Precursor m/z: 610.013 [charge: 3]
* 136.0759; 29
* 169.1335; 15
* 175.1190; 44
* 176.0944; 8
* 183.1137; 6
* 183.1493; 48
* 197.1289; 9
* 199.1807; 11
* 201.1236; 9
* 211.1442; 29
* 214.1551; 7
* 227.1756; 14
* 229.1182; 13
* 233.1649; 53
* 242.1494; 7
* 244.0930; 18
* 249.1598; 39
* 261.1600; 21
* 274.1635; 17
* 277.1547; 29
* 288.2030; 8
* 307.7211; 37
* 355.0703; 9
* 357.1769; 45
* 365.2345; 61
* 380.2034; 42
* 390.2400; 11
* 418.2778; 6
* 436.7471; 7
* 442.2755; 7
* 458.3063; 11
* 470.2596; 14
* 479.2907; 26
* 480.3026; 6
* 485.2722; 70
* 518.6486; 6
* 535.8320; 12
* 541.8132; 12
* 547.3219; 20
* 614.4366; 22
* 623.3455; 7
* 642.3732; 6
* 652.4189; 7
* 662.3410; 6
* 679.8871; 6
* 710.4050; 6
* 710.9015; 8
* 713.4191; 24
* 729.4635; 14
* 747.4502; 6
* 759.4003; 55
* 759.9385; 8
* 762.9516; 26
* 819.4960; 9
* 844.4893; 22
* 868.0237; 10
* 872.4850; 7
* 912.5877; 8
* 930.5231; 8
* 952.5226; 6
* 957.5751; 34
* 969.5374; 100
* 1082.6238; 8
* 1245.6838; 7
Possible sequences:
  LDQLIYIPLPDEK[+28.0313]SR: 85%
Mods: dimethylation on K13 | Molecular formula: C84H138N20O25 | Calculated monoisotopic mass: 1827.0142 Da | Intensity explained: 59% | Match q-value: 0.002 | Protein: Transitional endoplasmic reticulum ATPase (Vcp, Q01853) | Residues: 639-653 | Organism: Mus musculus | Observed mass: 1827.017 Da
Peaks accounted for:
- Imm-Y, 136.0759
- y1, 175.1190
- IP-CO internal, 183.1493
- LI-CO internal, 199.1807
- a2, 201.1236
- IP internal, 211.1442
- QL-CO internal, 214.1551
- LI internal, 227.1756
- b2, 229.1182
- QL internal, 242.1494
- DQ internal, 244.0930
- IY-CO internal, 249.1598
- y4++, 274.1635
- IY internal, 277.1547
- b3, 357.1769
- y6++, 380.2034
- LIY internal, 390.2400
- y3, 418.2778
- y7++, 436.7471
- b4, 470.2596
- y8++, 485.2722
- y9++, 541.8132
- y4, 547.3219
- y10++, 623.3455
- y5, 662.3410
- y11++, 679.8871
- y6, 759.4003
- y7, 872.4850
- y8, 969.5374
- y9, 1082.6238
- y10, 1245.6838

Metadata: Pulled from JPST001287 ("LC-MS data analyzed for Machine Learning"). This sample is of Mus musculus origin. Sample details: strain: C57BL/6; material: liver; health: healthy adult male; extract: tryptic and Lys-C peptides; mix: light and heavy dimethyl-labelled liver digest 1:1. Cleaved with trypsin. Recorded on Q Exactive.